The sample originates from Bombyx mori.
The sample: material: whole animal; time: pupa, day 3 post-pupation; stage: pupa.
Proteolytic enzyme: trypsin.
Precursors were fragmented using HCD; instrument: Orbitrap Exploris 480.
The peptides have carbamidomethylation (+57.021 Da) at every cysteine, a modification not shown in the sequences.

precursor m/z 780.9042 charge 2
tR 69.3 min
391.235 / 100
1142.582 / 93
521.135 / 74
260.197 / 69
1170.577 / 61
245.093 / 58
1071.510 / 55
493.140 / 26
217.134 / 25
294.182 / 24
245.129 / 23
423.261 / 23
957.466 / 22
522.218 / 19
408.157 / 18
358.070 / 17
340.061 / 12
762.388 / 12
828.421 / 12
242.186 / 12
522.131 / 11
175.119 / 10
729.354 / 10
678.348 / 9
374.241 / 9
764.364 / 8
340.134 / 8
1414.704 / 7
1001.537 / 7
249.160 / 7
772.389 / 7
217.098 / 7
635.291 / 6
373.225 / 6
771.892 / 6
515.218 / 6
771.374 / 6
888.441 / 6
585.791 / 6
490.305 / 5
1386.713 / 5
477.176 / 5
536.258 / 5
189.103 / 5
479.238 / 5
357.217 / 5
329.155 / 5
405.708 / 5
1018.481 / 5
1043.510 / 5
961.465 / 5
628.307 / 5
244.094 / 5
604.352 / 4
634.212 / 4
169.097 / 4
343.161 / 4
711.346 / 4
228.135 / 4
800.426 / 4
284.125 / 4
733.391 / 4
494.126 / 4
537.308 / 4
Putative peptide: GRDGELTVENVPFK (confidence 0.99)
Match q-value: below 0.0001 | Protein: Glucose-methanol-choline oxidoreductase N-terminal domain-containing protein (A0A8R1WIU0) | Residues: 283-296 | Taxon: Bombyx mori | Residues whose order the peaks leave open: G1-D3, G4-E5
Matched peaks:
m/z 391.235: y3
m/z 1142.582: a11
m/z 1170.577: b11
m/z 1071.510: b10
m/z 294.182: y2
m/z 957.466: b9
m/z 828.421: b8
m/z 729.354: b7
m/z 1414.704: b13
m/z 772.389: parent-NH3++
m/z 373.225: y3-H2O
m/z 515.218: b5
m/z 585.791: b11++
m/z 490.305: y4
m/z 1386.713: a13
m/z 536.258: b10++
m/z 479.238: b9++
m/z 329.155: b3
m/z 405.708: b8-H2O++
m/z 1043.510: a10
m/z 628.307: b6
m/z 604.352: y5
m/z 343.161: int VEN
m/z 711.346: b7-H2O
m/z 800.426: a8
m/z 733.391: y6